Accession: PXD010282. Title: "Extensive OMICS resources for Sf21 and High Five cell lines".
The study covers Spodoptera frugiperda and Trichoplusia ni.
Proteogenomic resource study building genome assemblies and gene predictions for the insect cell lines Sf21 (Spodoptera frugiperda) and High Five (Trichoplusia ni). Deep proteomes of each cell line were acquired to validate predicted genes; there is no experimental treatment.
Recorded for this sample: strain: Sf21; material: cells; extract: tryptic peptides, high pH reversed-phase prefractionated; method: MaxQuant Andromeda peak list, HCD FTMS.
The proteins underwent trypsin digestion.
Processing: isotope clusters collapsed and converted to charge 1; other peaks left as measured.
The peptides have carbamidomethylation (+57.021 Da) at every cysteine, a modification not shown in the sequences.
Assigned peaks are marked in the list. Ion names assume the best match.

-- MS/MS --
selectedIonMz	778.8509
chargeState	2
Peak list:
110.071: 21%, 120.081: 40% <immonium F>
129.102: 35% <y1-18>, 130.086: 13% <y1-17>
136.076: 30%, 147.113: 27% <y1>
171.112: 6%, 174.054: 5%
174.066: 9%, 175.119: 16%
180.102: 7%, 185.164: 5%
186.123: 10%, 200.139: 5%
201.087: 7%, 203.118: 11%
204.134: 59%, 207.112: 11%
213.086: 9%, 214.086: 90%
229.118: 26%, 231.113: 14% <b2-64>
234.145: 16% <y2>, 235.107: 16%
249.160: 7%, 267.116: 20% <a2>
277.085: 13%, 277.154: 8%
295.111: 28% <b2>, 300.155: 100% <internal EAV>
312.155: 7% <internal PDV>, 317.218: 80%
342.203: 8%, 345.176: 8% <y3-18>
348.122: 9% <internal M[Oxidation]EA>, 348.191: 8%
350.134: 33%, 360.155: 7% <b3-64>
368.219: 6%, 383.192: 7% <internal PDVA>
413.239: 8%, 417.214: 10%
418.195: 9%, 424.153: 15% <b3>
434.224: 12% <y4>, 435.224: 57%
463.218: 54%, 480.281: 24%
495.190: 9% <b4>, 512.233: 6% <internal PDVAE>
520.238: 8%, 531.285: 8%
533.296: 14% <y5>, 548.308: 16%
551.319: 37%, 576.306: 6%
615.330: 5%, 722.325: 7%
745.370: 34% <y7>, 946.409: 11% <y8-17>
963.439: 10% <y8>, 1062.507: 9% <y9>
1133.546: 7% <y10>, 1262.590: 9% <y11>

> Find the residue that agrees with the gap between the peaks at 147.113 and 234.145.
Subtraction gives 87.032, which matches the residue mass of serine (S) (87.032).

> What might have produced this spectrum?
FM[Oxidation]EAVW[Dioxidation]PDVAESK
Certainty: fairly confident

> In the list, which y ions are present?
y1, y2, y4, y5, y7, y8, y9, y10 and y11.